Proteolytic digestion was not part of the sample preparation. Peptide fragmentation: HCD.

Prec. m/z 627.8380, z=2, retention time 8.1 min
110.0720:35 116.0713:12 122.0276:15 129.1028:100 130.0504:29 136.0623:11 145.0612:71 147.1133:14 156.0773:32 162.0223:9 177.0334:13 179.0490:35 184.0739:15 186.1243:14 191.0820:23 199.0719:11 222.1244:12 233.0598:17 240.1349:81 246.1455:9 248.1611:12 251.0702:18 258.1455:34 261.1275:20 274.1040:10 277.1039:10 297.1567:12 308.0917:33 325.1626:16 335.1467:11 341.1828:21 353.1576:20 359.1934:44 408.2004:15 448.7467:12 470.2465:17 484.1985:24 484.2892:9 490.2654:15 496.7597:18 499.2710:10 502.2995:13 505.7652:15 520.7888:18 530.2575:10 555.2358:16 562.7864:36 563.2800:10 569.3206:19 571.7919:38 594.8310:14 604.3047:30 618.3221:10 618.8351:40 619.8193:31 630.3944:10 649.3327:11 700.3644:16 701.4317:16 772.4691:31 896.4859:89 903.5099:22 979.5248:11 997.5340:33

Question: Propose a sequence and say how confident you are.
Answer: EKTPVSEHVTK (confidence 0.99)

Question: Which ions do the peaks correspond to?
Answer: [(110.07, "immonium H"), (129.10, "y1-H2O"), (147.11, "y1"), (240.13, "b2-H2O"), (248.16, "y2"), (258.15, "b2"), (341.18, "b3-H2O"), (359.19, "b3"), (448.75, "y8++"), (484.29, "y4"), (490.27, "y9-H2O++"), (499.27, "y9++"), (618.84, "precursor-H2O++"), (649.33, "int PVSEHV"), (700.36, "y6"), (896.49, "y8"), (979.52, "y9-H2O"), (997.53, "y9")]

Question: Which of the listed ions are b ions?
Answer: b2 and b3.